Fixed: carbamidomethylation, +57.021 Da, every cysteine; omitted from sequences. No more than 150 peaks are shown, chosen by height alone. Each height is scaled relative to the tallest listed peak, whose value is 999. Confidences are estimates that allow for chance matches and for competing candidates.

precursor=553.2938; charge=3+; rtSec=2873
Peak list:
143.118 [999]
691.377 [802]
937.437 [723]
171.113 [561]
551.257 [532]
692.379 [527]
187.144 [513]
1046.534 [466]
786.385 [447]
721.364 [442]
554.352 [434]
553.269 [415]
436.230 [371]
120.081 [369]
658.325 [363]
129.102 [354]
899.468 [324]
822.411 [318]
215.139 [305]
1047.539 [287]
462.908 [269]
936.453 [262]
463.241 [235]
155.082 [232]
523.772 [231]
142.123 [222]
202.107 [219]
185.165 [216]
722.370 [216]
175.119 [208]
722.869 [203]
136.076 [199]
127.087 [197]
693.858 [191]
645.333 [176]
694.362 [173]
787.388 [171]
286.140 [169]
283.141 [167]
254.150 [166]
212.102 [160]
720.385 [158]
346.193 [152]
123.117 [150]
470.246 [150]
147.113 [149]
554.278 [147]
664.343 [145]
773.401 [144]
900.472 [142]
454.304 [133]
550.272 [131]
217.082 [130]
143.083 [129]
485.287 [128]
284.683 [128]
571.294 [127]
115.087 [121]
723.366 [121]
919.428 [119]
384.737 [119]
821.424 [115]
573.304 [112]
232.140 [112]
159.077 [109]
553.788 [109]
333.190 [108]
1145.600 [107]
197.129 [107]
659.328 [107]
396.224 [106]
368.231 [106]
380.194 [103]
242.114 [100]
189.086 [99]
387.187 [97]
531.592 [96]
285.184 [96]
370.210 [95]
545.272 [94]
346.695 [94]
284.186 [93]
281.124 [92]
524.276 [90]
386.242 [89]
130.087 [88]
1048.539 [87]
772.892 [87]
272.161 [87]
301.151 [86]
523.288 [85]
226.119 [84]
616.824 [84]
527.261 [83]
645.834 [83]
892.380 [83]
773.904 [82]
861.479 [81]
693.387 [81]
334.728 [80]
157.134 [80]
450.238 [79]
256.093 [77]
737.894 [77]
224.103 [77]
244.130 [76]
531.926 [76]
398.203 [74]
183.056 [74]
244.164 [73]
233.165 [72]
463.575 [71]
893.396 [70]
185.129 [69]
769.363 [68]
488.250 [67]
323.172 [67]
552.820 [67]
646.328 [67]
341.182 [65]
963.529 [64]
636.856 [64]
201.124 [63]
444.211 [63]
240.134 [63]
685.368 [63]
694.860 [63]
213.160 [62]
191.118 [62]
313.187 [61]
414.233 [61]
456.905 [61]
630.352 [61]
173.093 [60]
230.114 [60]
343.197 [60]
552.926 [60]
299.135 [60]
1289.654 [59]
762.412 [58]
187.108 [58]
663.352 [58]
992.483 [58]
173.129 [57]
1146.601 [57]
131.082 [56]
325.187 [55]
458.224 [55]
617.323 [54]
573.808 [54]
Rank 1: ITGPGSVFIQSTHTGR (secure)
Theoretical neutral mass: 1656.8584 Da; Error: +0.7 ppm; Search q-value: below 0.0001; Protein's organism: Ectocarpus siliculosus; Neutral mass: 1656.860 Da
Labelled peaks: 120.081 -> immonium F, 175.119 -> y1+, 187.144 -> a2+, 197.129 -> b2-H2O+, 212.102 -> int GPG, 215.139 -> b2+, 224.103 -> int PGS-H2O, 232.140 -> y2+, 242.114 -> int PGS, 244.164 -> a3+, 254.150 -> b3-H2O+, 272.161 -> b3+, 299.135 -> int GPGS, 333.190 -> y3+, 341.182 -> int PGSV, 450.238 -> y8++, 462.908 -> y13+++, 463.241 -> y13+++ isotope, 463.575 -> y13+++ 2nd isotope, 470.246 -> y4+, 488.250 -> int PGSVF, 523.772 -> y9++, 524.276 -> y9++ isotope, 571.294 -> y5+, 573.304 -> y10++, 573.808 -> y10++ isotope, 616.824 -> y11++, 617.323 -> y11++ isotope, 645.333 -> y12++, 645.834 -> y12++ isotope, 658.325 -> y6+, 659.328 -> y6+ isotope, 663.352 -> b13++, 693.858 -> y13++, 694.362 -> y13++ isotope, 694.860 -> y13++ 2nd isotope, 769.363 -> y7-NH3+, 772.892 -> y15++, 786.385 -> y7+, 787.388 -> y7+ isotope, 899.468 -> y8+, 900.472 -> y8+ isotope, 1046.534 -> y9+, 1047.539 -> y9+ isotope, 1048.539 -> y9+ 2nd isotope, 1145.600 -> y10+, 1146.601 -> y10+ isotope, 1289.654 -> y12+
Probable co-eluting peptide: AATGLPAAASFK (2+, m/z 552.81): 143.083 -> b2+, 147.113 -> y1+, 244.130 -> b3+, 301.151 -> b4+, 414.233 -> b5+, 523.288 -> y5+, 691.377 -> y7+, 861.479 -> y9+

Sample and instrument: organism=Ectocarpus siliculosus. Sample conditions: strain: Ec32; material: histones from isolated nuclei; extract: acid-extracted histones, SDS-PAGE gel band, protease digest. Proteolytic enzyme: trypsin. The mass spectrometer used was Q Exactive HF-X, with HCD as the fragmentation method.